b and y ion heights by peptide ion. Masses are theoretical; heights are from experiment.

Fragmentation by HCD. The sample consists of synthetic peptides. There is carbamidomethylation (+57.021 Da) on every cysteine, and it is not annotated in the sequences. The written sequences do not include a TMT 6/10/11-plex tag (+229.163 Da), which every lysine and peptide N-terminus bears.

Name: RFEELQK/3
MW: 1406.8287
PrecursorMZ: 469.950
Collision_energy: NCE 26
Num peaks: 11
193.639 7 b1++
252.671 13 y2++
309.213 11 y3++
331.695 46 b3++
376.276 67 y1
396.216 100 b4++
452.758 27 b5++
504.334 77 y2
516.787 41 b6++
617.418 44 y3
746.461 21 y4

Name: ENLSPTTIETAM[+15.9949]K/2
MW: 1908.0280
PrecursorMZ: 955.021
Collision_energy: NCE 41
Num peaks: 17
359.213 53 b1
376.276 34 y1
473.256 100 b2
523.311 3 y2
586.340 57 b3
594.348 2 y3
673.372 68 b4
695.396 2 y4
770.425 2 b5
824.439 2 y5
871.472 12 b6
972.520 16 b7
1085.604 7 b8
1214.647 7 b9
1236.671 1 y9
1315.694 3 b10
1386.731 2 b11

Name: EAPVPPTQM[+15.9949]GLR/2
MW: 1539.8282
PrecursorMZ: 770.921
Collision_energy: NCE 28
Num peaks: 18
175.119 14 y1
288.203 2 y2
345.224 4 y3
359.213 68 b1
430.250 100 b2
458.239 6 y8++
492.260 1 y4
527.303 13 b3
591.819 2 y11++
626.371 92 b4
723.424 2 b5
818.419 3 y7
915.472 31 y8
921.524 1 b7
1049.583 4 b8
1111.593 21 y10
1182.630 8 y11
1366.724 2 b11

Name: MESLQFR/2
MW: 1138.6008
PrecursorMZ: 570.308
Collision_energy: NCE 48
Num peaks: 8
175.119 100 y1
322.187 17 y2
361.211 36 b1
450.246 6 y3
490.253 66 b2
577.285 85 b3
650.362 14 y5
690.369 12 b4

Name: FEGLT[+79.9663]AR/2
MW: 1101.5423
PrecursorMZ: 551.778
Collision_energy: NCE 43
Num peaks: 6
175.119 100 y1
246.156 39 y2
377.239 25 b1
506.281 41 b2
563.303 66 b3
676.387 27 b4

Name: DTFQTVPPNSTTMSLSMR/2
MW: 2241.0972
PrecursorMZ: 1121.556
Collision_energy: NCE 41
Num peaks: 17
175.119 33 y1
345.197 59 b1
393.191 6 y3
446.245 41 b2
506.276 13 y4
593.308 57 y5
721.372 100 b4
724.348 10 y6
822.419 62 b5
825.396 10 y7
921.488 19 b6
1013.475 14 y9
1127.518 11 y10
1224.571 18 y11
1321.624 89 y12
1420.692 13 y13
1521.740 8 y14

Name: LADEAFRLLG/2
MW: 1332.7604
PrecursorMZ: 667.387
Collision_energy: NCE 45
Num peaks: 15
189.123 13 y2
302.207 2 y3
343.254 56 b1
414.291 32 b2
458.309 13 y4
516.787 17 b7++
529.318 100 b3
605.377 8 y5
658.361 89 b4
676.414 28 y6
729.398 79 b5
805.457 55 y7
876.466 20 b6
920.484 7 y8
991.521 15 y9

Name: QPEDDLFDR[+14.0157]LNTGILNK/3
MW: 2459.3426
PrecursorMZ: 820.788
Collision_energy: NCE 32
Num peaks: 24
120.081 4 immonium F
358.229 100 b1
376.276 14 y1
490.319 14 y2
584.324 5 b3
603.403 18 y3
636.404 56 y9++
680.341 5 b9++
699.351 19 b4
716.487 4 y4
767.451 4 y11++
773.508 9 y5
793.904 5 b11++
814.378 34 b5
823.993 61 y12++
874.556 7 y6
881.507 33 y13++
927.462 6 b6
939.020 7 y14++
988.599 7 y7
1043.044 7 b16++
1052.068 90 y16++
1074.531 4 b7
1189.557 15 b8

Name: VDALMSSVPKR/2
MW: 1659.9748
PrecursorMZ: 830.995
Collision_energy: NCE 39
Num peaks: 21
175.119 38 y1
329.239 28 b1
444.266 100 b2
515.303 47 b3
532.377 3 y2
609.366 5 y9++
628.387 35 b4
629.430 27 y3
728.498 7 y4
743.939 3 b10++
759.427 17 b5
815.530 6 y5
846.459 15 b6
902.562 14 y6
933.491 15 b7
1032.560 7 b8
1033.603 19 y7
1146.687 10 y8
1217.724 37 y9
1332.751 17 y10
1486.870 9 b10

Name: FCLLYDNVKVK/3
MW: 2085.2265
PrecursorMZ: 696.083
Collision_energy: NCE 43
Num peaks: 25
376.276 100 y1
377.239 55 b1
416.805 13 y3++
466.339 17 y4++
475.344 61 y2
523.360 61 y5++
537.269 89 b2
580.874 8 y6++
650.353 73 b3
662.405 15 y7++
718.948 12 y8++
763.437 58 b4
806.452 16 b9++
832.602 19 y3
855.505 8 y10++
855.986 8 b10++
926.501 14 b5
931.670 4 y4
1041.528 37 b6
1045.713 9 y5
1155.571 19 b7
1160.740 6 y6
1254.639 9 b8
1323.804 10 y7
1436.888 2 y8

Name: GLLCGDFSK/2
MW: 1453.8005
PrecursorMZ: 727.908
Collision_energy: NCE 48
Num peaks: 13
287.192 100 b1
376.276 18 y1
400.276 71 b2
463.308 14 y2
513.360 19 b3
610.376 15 y3
673.390 5 b4
725.403 2 y4
730.412 3 b5
782.425 3 y5
845.439 16 b6
942.455 3 y6
992.507 1 b7

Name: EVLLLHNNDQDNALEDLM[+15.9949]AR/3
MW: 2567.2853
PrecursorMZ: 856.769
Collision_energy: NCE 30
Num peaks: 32
175.119 14 y1
246.156 5 y2
359.213 10 b1
393.191 2 y3
458.281 15 b2
467.800 27 b6++
506.276 17 y4
524.821 32 b7++
571.365 41 b3
581.843 15 b8++
621.302 10 y5
639.356 36 b9++
684.449 76 b4
703.385 15 b10++
750.345 15 y6
760.899 32 b11++
797.533 100 b5
817.920 15 b12++
853.439 24 b13++
863.429 17 y7
886.387 10 y15++
909.981 7 b14++
934.592 8 b6
974.502 7 b15++
1032.016 12 b16++
1048.509 17 y9
1163.536 12 y10
1197.594 3 b19++
1291.595 14 y11
1406.622 7 y12
1520.665 10 y13
1634.708 7 y14